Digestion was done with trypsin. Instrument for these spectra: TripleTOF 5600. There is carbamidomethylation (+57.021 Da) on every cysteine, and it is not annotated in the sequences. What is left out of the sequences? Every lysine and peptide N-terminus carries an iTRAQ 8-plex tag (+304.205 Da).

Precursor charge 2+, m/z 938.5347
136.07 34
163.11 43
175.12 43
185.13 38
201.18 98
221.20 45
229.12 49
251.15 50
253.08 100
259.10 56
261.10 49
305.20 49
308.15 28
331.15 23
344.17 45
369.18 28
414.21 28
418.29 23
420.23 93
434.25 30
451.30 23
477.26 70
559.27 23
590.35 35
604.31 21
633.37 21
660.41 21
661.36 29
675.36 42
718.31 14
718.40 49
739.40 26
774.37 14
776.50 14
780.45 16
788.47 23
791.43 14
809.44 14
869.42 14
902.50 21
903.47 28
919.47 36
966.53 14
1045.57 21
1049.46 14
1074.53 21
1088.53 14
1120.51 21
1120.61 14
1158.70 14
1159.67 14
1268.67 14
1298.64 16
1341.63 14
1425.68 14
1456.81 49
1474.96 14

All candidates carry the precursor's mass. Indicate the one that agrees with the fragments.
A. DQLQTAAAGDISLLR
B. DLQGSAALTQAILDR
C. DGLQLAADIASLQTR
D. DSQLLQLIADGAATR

The answer is C, DGLQLAADIASLQTR.

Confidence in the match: near certain, 99%
Assigned peaks:
ion	m/z
y_1+	175.12
b_1+	420.23
b_2+	477.26
b_3+	590.35
b_4+	718.40
y_7+	788.47
y_10+	1045.57
y_12-H2O+	1268.67
y_14+	1456.81